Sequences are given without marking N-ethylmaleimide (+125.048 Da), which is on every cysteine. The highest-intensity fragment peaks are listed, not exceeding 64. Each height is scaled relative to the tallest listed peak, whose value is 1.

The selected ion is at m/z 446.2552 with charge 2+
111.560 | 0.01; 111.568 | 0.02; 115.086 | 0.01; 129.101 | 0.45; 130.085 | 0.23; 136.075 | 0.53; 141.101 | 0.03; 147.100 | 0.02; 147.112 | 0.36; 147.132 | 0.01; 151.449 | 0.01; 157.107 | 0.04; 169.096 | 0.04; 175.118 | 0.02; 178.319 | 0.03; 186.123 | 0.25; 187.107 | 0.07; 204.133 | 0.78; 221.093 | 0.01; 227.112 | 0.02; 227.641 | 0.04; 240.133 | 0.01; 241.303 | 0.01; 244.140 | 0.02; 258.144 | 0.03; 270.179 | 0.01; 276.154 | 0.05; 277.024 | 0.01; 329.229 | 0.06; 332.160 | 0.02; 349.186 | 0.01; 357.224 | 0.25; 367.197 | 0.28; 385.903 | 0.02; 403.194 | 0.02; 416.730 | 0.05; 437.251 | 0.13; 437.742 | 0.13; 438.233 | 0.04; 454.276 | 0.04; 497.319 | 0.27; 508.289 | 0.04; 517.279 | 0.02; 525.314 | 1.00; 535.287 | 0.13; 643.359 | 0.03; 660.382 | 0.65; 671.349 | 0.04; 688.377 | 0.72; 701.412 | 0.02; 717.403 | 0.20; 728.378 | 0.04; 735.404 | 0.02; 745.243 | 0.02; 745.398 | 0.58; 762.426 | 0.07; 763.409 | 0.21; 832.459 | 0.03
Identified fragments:
y1-18	129.10
y1-17	130.09
Imm-Y	136.08
int PA-28	141.10
y1	147.11
int PA	169.10
y2-18	186.12
y2-17	187.11
y2	204.13
int YG	221.09
b2-17	227.11
b4(2+)	227.64
b2	244.14
a3	329.23
int PAY	332.16
y3-18	349.19
b3	357.22
y3	367.20
precursor-18(2+)	437.25
precursor-17(2+)	437.74
y4	438.23
b4	454.28
a5	497.32
b5-17	508.29
b5	525.31
y5	535.29
a6	660.38
b6-17	671.35
b6	688.38
a7	717.40
b7-17	728.38
y7	735.40
b7	745.40
Peptide matches:
* RSLPAYGK (very high)
Molecular formula: C40H66N12O11; Precursor mass error: -1.7 ppm

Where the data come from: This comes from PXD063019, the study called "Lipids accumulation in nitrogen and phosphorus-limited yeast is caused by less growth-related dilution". The study covers Yarrowia lipolytica and Rhodotorula toruloides. Proteins were subjected to digestion with trypsin. Method used for fragmentation: HCD.